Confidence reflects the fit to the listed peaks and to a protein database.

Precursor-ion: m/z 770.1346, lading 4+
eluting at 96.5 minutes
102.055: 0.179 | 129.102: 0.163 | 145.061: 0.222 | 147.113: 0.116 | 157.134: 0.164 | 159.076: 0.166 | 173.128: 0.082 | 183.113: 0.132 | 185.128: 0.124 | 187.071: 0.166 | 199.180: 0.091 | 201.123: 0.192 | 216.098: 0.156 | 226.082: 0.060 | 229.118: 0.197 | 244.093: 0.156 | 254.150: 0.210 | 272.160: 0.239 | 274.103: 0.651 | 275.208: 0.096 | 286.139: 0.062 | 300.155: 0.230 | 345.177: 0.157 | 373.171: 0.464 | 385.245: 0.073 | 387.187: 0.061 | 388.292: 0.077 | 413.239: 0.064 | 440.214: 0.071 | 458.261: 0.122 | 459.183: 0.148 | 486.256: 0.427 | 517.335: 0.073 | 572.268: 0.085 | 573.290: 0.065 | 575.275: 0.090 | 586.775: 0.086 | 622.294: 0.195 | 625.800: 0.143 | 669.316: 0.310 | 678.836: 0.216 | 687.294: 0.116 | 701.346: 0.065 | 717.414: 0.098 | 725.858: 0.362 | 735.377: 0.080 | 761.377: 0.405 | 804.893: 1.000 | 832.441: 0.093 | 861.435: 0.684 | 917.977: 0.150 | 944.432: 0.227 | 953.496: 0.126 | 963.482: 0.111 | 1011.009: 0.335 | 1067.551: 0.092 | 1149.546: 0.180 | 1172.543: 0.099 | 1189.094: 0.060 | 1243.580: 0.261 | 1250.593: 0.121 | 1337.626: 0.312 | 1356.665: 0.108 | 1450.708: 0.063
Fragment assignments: {"y1 +K": 147.113, "y2 +K": 275.208, "y3 +L": 388.292, "y4 +E": 517.335, "y6 +AE": 717.414, "y7 +D": 832.441, "y8 +M": 963.482, "y10 +GE": 1149.546, "y10²⁺": 575.275, "y11 +T": 1250.593, "y11²⁺": 625.800, "y12 +S": 1337.626, "y12²⁺": 669.316, "y13 +I": 1450.708, "y13²⁺": 725.858, "y14²⁺ +A": 761.377, "y15²⁺ +S": 804.893, "y16²⁺ +L": 861.435, "y17²⁺ +L": 917.977, "y18²⁺ +A": 953.496, "y19²⁺ +D": 1011.009, "y20²⁺ +I": 1067.551, "y22²⁺ +NE": 1189.094, "b2 +SG": 145.061, "b3 +E": 274.103, "b4 +V": 373.171, "b5 +L": 486.256, "b6 +S": 573.290, "b7 +Q": 701.346, "b9 +NE": 944.432, "b11 +ID": 1172.543, "b12 +A": 1243.580, "b13 +L": 1356.665, "y1-H2O": 129.102, "a4": 345.177, "a5": 458.261, "AL-CO internal": 157.134, "SA internal": 159.076, "LS-CO internal": 173.128, "LS-H2O internal": 183.113, "AL internal": 185.128, "GE internal": 187.071, "LS internal": 201.123, "SQ internal": 216.098, "NE-H2O internal": 226.082, "EV internal": 229.118, "NE internal": 244.093, "LSA-H2O internal": 254.150, "LSA internal": 272.160, "GEV internal": 286.139, "IDA internal": 300.155, "ALLS internal": 385.245, "IDAL internal": 413.239, "SQNE internal": 459.183, "E immonium": 102.055}
Interpretation: SGEVLSQNEIDALLSAISTGEMDAEELKK
Chance of being right: 99%
Formula: C129H217N33O51S | Matched intensity: 92% | Bond coverage: 24 of 28 | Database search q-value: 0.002 | Protein: Flagellar motor switch protein FliM (fliM, P23453)

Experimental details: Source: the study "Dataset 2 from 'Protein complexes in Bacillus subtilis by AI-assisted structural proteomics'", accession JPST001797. This sample is of Bacillus subtilis subsp. subtilis str. 168 origin. In-cell DSSO crosslinking, lysis, insoluble debris fraction, tryptic digestion, SCX enrichment/fractionation then peptide SEC; LC-MS/MS on Q Exactive HF with Ultimate 3000 UHPLC. Sample conditions: strain: 168; material: cell debris (insoluble fraction); treatment: in-cell crosslinking with DSSO; fraction: SCX 2, SEC 6. The digest was prepared with trypsin. What were the spectra measured on? Q Exactive HF.